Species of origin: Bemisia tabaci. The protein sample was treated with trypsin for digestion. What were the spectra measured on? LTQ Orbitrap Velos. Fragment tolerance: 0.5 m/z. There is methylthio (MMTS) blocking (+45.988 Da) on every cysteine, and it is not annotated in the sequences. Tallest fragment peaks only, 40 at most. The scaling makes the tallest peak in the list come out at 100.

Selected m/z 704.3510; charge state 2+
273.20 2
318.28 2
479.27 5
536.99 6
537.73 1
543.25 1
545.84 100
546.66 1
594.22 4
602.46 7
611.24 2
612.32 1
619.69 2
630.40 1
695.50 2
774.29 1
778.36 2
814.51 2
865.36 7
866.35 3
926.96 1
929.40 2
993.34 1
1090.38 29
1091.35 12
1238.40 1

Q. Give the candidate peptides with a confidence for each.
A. FGIPQSAIDSMNK
Confidence: 99%

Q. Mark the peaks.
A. y10^2 = 545.84; y10 = 1090.38; y10 M+1 = 1091.35; y8 = 865.36; y10-H2O^2 = 536.99; y4 = 479.27; y5 = 594.22; y8 M+1 = 866.35; b9 = 929.40; y7 = 778.36; b3 = 318.28; b8 = 814.51; b5 = 543.25

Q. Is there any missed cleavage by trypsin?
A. The peptide contains none.

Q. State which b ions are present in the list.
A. b3, b5, b8 and b9.

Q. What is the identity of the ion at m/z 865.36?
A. The annotation at m/z 865.36 is y8, which stands for the last 8 residues (SAIDSMNK), charge 1+.

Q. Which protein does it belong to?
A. Isocitrate dehydrogenase [NAD] subunit, mitochondrial (BEMITA_LOCUS4779, A0A9P0A730), residues 70 to 82.